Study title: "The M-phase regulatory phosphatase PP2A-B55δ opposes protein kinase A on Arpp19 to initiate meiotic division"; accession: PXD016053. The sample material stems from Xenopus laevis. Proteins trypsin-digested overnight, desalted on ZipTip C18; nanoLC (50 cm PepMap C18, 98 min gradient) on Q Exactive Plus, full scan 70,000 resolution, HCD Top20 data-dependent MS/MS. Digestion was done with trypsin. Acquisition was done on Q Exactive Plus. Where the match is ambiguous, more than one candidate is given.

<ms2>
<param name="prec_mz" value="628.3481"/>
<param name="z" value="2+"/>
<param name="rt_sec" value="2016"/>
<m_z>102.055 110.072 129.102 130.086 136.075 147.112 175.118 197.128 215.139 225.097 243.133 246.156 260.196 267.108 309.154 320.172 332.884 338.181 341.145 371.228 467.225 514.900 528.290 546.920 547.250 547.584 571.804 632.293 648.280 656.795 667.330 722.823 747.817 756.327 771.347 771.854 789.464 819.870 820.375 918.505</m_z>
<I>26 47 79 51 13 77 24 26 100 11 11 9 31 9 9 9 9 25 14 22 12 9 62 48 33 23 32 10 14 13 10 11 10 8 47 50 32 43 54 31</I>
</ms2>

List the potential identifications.
LSHETVTVELK
ID confidence: high
Lower-ranked matches: none

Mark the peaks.
129.102: y1-H2O | 147.112: y1 | 528.290: y9++ | 130.086: y1-NH3 | 110.072: imm. H | 571.804: y10++ | 789.464: y7 | 260.196: y2 | 918.505: y8 | 102.055: imm. E | 338.181: b3 | 371.228: y3-H2O | 467.225: b4 | 320.172: b3-H2O